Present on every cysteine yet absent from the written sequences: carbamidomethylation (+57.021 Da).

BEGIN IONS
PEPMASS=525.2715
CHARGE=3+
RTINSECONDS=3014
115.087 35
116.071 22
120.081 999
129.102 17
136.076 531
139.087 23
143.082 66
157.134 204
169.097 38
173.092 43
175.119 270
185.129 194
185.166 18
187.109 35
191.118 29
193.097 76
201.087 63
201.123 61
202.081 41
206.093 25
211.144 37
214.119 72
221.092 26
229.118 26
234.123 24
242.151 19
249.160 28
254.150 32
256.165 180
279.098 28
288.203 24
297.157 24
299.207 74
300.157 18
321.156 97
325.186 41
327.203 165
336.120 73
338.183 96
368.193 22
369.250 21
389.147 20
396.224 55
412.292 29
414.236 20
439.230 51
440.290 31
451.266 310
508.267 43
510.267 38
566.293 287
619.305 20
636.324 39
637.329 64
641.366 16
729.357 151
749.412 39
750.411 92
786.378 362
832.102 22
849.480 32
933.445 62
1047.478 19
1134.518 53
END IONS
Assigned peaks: 175.119 [y1]; 338.183 [y2]; 451.266 [y3]; 566.293 [y4]; 729.357 [y5]; 786.378 [y6]; 933.445 [y7]; 1134.518 [y9]; 185.129 [b2]; 256.165 [b3]; 327.203 [b4]; 440.290 [b5]; 641.366 [b7]; 321.156 [y2-NH3]; 157.134 [a2]; 299.207 [a4]; 412.292 [a5]; 115.087 [int AA-CO]; 143.082 [int AA]; 193.097 [int GY-CO]; 201.123 [int IS]; 202.081 [int SN]; 214.119 [int AAA]; 221.092 [int GY]; 229.118 [int DL]; 279.098 [int YD]; 336.120 [int GYD]; 120.081 [imm F]; 136.076 [imm Y]
Best candidate: LAAAISNFGYDLYR
Chance of being right: 0.99
PTMs: none
Chemical formula: C73H108N18O21
Calculated mass: 1572.7936 Da
Precursor error: -0.6 ppm
Bond coverage: 11 of 13
Source protein: Serpin family F member 1 (SERPINF1, A0A8C0PWC9)
Residues: 54-67
Species: Canis lupus
Residues the ladder does not order: L1-A2, S6-N7

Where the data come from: Species sampled: Canis lupus familiaris. Sample details: strain: adipose-derived mesenchymal stem cells; material: secretome (conditioned culture medium); health: healthy donor; medium: serum-free DMEM low glucose, 48 h; extract: TCA/deoxycholate protein precipitation, trypsin digest. Digested with trypsin. Data were collected on Q Exactive Plus.